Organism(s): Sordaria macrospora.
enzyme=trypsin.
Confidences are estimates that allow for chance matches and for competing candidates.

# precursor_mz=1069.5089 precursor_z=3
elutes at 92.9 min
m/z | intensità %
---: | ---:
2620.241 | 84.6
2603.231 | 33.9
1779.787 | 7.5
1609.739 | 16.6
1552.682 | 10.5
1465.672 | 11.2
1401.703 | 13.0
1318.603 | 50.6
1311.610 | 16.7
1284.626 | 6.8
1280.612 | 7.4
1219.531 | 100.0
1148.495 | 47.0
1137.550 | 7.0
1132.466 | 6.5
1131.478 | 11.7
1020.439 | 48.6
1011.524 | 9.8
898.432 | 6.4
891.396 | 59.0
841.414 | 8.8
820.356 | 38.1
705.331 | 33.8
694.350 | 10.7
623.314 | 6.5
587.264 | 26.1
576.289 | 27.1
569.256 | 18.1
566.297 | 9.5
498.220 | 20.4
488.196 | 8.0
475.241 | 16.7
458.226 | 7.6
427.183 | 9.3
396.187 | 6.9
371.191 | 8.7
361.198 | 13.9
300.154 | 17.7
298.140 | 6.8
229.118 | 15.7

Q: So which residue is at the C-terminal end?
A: R, that is, arginine.

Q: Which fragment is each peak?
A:
361.198: y2 +WR
475.241: y3 +N
576.289: y4 +T
705.331: y5 +E
820.356: y6 +D
891.396: y7 +A
1020.439: y8 +E
1148.495: y9 +Q
1219.531: y10 +A
1318.603: y11 +V
1465.672: y12 +F
1609.739: y14 +GS
2620.241: y25
229.118: b2 +VE
300.154: b3 +A
371.191: b4 +A
458.226: b5 +S
587.264: b6 +E
1280.612: b14
1131.478: y9-NH3
2603.231: y25-NH3
569.256: b6-H2O
396.187: PPSN internal

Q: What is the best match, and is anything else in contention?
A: VEAASEPPSNGLGAFGLGSFVAQEADETNWR - 99%

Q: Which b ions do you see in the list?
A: b2, b3, b4, b5, b6 and b14.